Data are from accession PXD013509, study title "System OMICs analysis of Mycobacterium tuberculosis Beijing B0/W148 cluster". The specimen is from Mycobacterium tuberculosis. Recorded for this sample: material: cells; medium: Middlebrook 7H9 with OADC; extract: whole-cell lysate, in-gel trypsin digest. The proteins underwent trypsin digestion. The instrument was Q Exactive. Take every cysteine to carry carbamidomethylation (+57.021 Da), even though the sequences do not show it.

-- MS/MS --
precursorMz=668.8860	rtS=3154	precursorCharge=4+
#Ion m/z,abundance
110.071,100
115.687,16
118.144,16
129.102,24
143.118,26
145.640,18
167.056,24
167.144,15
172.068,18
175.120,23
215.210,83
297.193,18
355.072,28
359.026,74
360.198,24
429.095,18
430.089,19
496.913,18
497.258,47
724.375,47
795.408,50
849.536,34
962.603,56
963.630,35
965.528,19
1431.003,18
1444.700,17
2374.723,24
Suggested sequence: IAGRPAAVLLHLGPGLGNGLANLHNAR - 90%
Mods: none
Elemental formula: C118H198N40O31
Bonds covered: 8 of 26
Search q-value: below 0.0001
From protein: Putative acetolactate synthase large subunit IlvX (ilvX, O53554)
Position in protein: 61-87
Assigned peaks: 110.07 = imm. H, 175.12 = y1, 360.20 = y3, 497.26 = y4, 724.38 = y6, 795.41 = y7, 849.54 = b9, 962.60 = b10, 965.53 = y9